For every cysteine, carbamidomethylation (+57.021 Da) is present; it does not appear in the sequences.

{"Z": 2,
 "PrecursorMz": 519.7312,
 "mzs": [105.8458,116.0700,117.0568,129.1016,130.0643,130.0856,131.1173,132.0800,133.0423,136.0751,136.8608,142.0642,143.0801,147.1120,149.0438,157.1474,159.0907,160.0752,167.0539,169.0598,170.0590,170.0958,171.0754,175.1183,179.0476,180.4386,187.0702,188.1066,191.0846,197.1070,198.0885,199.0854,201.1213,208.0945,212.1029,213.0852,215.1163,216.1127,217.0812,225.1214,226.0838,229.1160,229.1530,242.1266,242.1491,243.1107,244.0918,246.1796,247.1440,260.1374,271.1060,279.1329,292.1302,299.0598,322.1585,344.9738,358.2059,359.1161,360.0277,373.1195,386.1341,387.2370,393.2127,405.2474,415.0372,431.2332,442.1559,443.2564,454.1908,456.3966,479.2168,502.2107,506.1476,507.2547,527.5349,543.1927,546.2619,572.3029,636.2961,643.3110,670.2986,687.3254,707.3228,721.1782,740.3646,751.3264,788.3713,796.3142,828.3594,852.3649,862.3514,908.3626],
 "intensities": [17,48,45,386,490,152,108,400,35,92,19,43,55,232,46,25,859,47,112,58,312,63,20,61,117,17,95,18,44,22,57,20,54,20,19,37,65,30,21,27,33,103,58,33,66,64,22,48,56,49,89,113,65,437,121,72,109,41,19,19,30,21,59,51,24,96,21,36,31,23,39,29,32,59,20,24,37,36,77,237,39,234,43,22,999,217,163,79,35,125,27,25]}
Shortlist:
#1 WTDENM[Oxidation]VK, 99%
Modifications: oxidation on M6
Formula: C44H67N11O16S
Precursor mass error: -0.9 ppm
Intensity explained: 31%
Measured neutral mass: 1037.448 Da
Ion assignments: [(129.1016, "y1-H2O"), (130.0856, "y1-NH3"), (147.1120, "y1"), (159.0907, "imm W"), (229.1530, "y2-NH3"), (246.1796, "y2"), (260.1374, "a2"), (359.1161, "int DEN"), (393.2127, "y3"), (443.2564, "y4-CH4SO"), (506.1476, "int DENM[Oxidation]"), (507.2547, "y4"), (636.2961, "y5"), (687.3254, "y6-CH4SO"), (751.3264, "y6"), (788.3713, "y7-CH4SO"), (852.3649, "y7")]

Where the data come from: Peptides were generated by digestion with trypsin. These spectra were measured on Q Exactive. Peaks come from MaxQuant's processed lists, in which most multiply charged fragments are given as 1+.